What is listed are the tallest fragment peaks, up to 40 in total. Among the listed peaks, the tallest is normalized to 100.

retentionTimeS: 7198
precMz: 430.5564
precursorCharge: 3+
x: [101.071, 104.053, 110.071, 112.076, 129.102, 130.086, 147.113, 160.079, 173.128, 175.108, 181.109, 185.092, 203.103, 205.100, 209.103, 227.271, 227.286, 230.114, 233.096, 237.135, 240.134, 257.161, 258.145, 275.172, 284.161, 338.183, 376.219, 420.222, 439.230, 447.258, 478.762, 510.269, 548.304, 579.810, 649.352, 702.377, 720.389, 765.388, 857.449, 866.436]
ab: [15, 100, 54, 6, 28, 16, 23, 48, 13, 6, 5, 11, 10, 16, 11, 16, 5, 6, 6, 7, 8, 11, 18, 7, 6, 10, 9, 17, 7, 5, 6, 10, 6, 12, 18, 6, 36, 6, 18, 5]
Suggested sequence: MTTVHATTATQK [almost certain]
Mods: none | Theoretical neutral mass: 1288.6445 Da | Intensity explained: 80% | Backbone bonds with an ion: 11 of 11 | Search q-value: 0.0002 | Precursor neutral mass: 1288.647 Da | Order not fixed by the main ion series: none
Annotated peaks: 104.05 -> Imm-M, 110.07 -> Imm-H, 720.39 -> y7, 129.10 -> y1-H2O, 147.11 -> y1, 649.35 -> y6, 857.45 -> y8, 258.15 -> y2-NH3, 420.22 -> y8-H2O^2+, 205.10 -> a2, 130.09 -> y1-NH3, 101.07 -> Imm-Q, 579.81 -> y11^2+, 185.09 -> int. TT-H2O, 257.16 -> y2-H2O, 209.10 -> int. HA, 203.10 -> int. TT, 338.18 -> int. TVH, 376.22 -> y3, 237.14 -> int. VH, 275.17 -> y2, 439.23 -> int. TTVH, 548.30 -> y5, 702.38 -> y7-H2O, 175.11 -> int. TT-CO, 230.11 -> int. TQ, 233.10 -> b2, 478.76 -> y9^2+, 181.11 -> int. HA-CO, 447.26 -> y4

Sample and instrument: The protease used was trypsin. The peptide ions were fragmented by HCD.